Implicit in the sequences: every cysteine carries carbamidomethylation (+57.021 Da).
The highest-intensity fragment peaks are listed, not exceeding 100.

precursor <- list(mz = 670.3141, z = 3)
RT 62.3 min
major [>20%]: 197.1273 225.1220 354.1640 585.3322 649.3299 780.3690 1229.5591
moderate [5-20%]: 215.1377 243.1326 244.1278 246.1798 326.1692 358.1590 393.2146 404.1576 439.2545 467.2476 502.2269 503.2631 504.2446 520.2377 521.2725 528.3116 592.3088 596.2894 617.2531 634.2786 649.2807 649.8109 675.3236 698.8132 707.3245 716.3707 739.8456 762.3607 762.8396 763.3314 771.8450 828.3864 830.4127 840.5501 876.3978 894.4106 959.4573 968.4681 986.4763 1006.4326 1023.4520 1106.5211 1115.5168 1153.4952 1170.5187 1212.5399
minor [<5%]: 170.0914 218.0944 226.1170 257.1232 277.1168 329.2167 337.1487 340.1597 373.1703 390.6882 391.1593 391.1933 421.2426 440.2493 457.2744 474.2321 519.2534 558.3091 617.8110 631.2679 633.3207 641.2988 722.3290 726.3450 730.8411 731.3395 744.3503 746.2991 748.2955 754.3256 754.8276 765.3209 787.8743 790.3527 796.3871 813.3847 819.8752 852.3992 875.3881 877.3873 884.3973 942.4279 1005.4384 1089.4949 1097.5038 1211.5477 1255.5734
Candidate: [Glu->pyro-Glu]-EIELEDKFENMGAQM[Oxidation]VK (0.75) or none of these (0.25)
Neutral mass: 2007.920 Da
Fragment assignments: y2 246.18, y3 393.21, y4 521.27, y5 592.31, y6 649.33, y7 780.37, y7(2+) 390.69, y8 894.41, y9 1023.45, y10 1170.52, y11(2+) 649.81, y12(2+) 707.32, y13(2+) 771.85, y14(2+) 828.39, b2 225.12, b3 354.16, b4 467.25, b5 596.29, b8 986.48, b9 1115.52, b10 1229.56, y3-CH4SO 329.22, y4-CH4SO 457.27, y4-H2O 503.26, y4-NH3 504.24, y5-CH4SO 528.31, y6-CH4SO 585.33, y7-CH4SO 716.37, y8-CH4SO 830.41, y8-NH3 877.39, y9-CH4SO 959.46, y9-H2O 1005.44, y9-NH3 1006.43, y10-CH4SO 1106.52, y10-NH3 1153.50, y11-CH4SO(2+) 617.81, y11-NH3(2+) 641.30, y12-CH4SO(2+) 675.32, y12-NH3(2+) 698.81, y13-CH4SO(2+) 739.85, y13-H2O(2+) 762.84, y13-NH3(2+) 763.33, y14-CH4SO(2+) 796.39, y14-NH3(2+) 819.88, y15-NH3(2+) 884.40, b8-H2O 968.47, b9-H2O 1097.50, b10-H2O 1211.55, b10-NH3 1212.54, a2 197.13, a3 326.17, a4 439.25, internal-IE-CO 215.14, internal-IE 243.13, internal-DK 244.13, internal-GAQ 257.12, internal-FE 277.12, internal-LED 358.16, internal-EDK 373.17, internal-FEN 391.16, internal-DKF 391.19, internal-GAQM[Oxidation] 404.16, internal-KFEN 519.25, internal-EDKF 520.24

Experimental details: Proteins were digested with trypsin. The fragmentation method was HCD, and the measurements were made on Orbitrap Fusion Lumos.